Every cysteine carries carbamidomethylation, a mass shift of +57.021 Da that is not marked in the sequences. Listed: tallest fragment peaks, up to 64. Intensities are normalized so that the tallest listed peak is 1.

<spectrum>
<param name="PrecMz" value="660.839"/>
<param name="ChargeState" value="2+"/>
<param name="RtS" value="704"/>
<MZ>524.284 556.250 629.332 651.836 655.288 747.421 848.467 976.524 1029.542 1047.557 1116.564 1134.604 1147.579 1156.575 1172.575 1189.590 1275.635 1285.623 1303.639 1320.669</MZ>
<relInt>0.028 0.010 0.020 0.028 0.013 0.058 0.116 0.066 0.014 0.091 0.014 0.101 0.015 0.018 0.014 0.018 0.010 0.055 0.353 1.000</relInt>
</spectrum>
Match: WSAQTTEELKK (confidence 99%)
Chemical formula: C58H93N15O20 | Monoisotopic mass: 1319.6721 Da | Intensity explained: 69% | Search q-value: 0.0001 | Protein: PPM-type phosphatase domain-containing protein (PDIGIT_LOCUS11490, A0A9W4XXS0) | Species: Periconia digitata | Precursor neutral mass: 1319.663 Da
Peaks accounted for: [(747.421, "y6+"), (848.467, "y7+"), (976.524, "y8+"), (1047.557, "y9+"), (524.284, "y9++"), (1029.542, "y9-H2O+"), (556.250, "b5-H2O+"), (651.836, "precursor-H2O++"), (1320.669, "precursor+")]

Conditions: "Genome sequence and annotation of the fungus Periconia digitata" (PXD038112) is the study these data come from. Derived from Periconia digitata. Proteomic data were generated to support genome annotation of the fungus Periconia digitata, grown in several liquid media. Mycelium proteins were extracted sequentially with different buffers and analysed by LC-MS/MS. Conditions of this sample: strain: Y3 (CNCM I-4278); material: mycelium. The proteins had been digested by trypsin. Mass spectrometer used: timsTOF Pro.